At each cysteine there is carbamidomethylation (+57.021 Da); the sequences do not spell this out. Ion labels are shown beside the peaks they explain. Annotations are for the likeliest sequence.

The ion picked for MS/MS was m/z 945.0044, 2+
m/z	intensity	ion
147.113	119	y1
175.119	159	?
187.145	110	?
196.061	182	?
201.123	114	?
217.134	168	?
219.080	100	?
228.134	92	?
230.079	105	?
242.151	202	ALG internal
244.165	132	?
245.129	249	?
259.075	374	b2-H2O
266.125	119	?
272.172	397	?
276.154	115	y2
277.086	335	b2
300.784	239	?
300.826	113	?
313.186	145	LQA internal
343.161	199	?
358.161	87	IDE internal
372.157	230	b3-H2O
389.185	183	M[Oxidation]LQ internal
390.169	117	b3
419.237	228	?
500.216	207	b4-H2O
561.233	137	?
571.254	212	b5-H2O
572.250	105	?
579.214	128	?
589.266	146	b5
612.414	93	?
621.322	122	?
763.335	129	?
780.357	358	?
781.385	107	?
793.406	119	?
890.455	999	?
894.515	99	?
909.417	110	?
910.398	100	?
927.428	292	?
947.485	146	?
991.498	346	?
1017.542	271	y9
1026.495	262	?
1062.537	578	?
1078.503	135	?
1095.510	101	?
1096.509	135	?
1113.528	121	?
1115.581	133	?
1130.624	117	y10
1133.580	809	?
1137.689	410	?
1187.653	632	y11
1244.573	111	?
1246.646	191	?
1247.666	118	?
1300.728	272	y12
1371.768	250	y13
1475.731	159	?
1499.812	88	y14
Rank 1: EM[Oxidation]LQALGLASIDELIEK - secure
Matched intensity: 30% | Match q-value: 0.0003 | Order not fixed by the main ion series: E1-M2, A9-I15

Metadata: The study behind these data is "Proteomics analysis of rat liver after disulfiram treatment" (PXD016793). The sample is from Rattus norvegicus. Recorded for this sample: strain: Sprague-Dawley; material: liver; treatment: disulfiram; dose: 100 mg/kg body weight; medium: standard diet; time: 12 weeks. The peptides come from proteins digested with trypsin. Spectra were acquired by HCD fragmentation; the instrument was Q Exactive.